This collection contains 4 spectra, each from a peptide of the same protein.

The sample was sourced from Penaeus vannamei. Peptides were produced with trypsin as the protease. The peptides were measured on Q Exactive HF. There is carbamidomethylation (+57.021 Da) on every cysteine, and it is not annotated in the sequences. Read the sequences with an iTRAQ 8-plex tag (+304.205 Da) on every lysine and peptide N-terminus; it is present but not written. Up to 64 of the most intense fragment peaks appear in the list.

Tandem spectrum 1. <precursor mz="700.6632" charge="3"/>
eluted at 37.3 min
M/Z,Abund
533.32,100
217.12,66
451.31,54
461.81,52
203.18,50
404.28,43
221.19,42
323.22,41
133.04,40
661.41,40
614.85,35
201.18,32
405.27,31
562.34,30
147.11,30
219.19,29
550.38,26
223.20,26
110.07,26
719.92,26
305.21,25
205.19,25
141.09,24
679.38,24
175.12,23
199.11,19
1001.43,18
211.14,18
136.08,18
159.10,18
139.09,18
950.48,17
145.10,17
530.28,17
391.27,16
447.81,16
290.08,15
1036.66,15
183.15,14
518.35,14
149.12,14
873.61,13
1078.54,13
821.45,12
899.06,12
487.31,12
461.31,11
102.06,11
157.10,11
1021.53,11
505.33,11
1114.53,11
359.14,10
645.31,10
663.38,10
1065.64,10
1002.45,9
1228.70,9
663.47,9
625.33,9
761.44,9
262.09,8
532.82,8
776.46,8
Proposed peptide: VTGVCEAGATCVVDCPT
Confidence in the match: confident
Other possibilities: none found
Fragment assignments:
- 102.06: y(1)-H2O
- 133.04: imm(C(cam))
- 199.11: y(2)-H2O
- 217.12: y(2)
- 359.14: y(3)-H2O
- 404.28: b(1)
- 487.31: b(2)-H2O
- 505.33: b(2)
- 562.34: b(3)
- 661.41: b(4)
- 821.45: b(5)
- 950.48: b(6)
- 1021.53: b(7)
- 1078.54: b(8)

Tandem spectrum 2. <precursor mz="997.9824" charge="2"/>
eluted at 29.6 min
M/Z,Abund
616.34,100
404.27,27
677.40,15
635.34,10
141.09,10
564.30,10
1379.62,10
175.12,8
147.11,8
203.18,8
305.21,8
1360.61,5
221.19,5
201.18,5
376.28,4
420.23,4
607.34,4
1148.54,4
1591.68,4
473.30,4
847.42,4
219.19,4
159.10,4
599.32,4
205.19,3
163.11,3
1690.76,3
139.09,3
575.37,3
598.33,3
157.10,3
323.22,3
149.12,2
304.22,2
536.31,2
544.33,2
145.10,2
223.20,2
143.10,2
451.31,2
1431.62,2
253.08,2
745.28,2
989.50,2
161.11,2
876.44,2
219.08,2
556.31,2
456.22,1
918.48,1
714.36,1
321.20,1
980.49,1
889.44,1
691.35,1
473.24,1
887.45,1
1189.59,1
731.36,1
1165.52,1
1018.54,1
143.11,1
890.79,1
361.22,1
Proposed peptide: VCAPDCTGVDPGTSVR
Confidence in the match: confident
Other possibilities: none found
Fragment assignments:
- 157.10: int(GV)
- 175.12: y(1)
- 361.22: y(3)
- 376.28: a(1)
- 404.27: b(1)
- 536.31: a(2)
- 564.30: b(2)
- 598.33: y(6)-H2O
- 599.32: y(6)-NH3
- 607.34: a(3)
- 616.34: y(6)
- 635.34: b(3)
- 731.36: y(7)
- 847.42: b(5)
- 887.45: y(9)
- 1148.54: y(11)
- 1165.52: b(8)
- 1360.61: y(13)
- 1379.62: b(10)
- 1431.62: y(14)
- 1591.68: y(15)

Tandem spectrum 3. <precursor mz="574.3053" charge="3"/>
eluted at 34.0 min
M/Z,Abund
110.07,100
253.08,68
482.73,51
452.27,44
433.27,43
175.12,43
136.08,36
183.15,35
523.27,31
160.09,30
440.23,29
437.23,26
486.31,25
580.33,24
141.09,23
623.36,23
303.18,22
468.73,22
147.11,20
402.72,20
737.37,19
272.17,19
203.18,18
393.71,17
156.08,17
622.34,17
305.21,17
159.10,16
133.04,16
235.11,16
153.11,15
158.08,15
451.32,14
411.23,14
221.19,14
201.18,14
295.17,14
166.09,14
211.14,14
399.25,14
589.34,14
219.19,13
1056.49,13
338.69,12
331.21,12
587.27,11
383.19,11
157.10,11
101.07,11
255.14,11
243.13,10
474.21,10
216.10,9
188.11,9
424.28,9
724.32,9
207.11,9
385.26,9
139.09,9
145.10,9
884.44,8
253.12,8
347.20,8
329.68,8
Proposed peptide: QFFNEQHTLPR
Confidence in the match: confident
Other possibilities: none found
Fragment assignments:
- 101.07: imm(Q)
- 110.07: imm(H)
- 175.12: y(1)
- 255.14: y(2)-NH3
- 272.17: y(2)
- 303.18: y(5)-H2O(2+)
- 385.26: y(3)
- 433.27: b(1)
- 486.31: y(4)
- 580.33: b(2)
- 623.36: y(5)

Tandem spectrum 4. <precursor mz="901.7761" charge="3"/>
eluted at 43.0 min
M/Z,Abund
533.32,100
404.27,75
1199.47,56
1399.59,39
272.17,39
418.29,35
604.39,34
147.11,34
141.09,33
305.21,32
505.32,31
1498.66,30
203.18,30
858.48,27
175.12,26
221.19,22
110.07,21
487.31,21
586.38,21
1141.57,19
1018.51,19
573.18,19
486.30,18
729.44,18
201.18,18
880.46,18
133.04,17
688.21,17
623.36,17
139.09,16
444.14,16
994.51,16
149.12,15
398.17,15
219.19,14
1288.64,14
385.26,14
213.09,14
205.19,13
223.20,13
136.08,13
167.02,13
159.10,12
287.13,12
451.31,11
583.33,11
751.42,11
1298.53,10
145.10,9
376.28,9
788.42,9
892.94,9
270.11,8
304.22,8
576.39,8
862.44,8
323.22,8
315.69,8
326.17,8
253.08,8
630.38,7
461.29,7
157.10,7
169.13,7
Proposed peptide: IDPVECPDGQFFNEQHTLPR
Confidence in the match: confident
Other possibilities: none found
Fragment assignments:
- 110.07: imm(H)
- 133.04: imm(C(cam))
- 175.12: y(1)
- 270.11: int(PDG)
- 272.17: y(2)
- 326.17: int(PVE)
- 385.26: y(3)
- 398.17: int(PDGQ)
- 418.29: b(1)
- 486.30: y(4)
- 505.32: a(2)
- 533.32: b(2)
- 623.36: y(5)
- 630.38: b(3)
- 729.44: b(4)
- 751.42: y(6)
- 858.48: b(5)
- 862.44: y(7)-H2O
- 880.46: y(7)
- 994.51: y(8)
- 1018.51: b(6)
- 1141.57: y(9)
- 1288.64: y(10)

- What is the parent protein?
  Peritrophin-44-like protein (C7M84_008577, A0A3R7P1R8).

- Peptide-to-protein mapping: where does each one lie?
  VCAPDCTGVDPGTSVR (22-37), IDPVECPDGQFFNEQHTLPR (61-80), QFFNEQHTLPR (70-80), VTGVCEAGATCVVDCPT (203-219).

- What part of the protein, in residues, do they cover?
  53 of 221 residues; coverage 24%.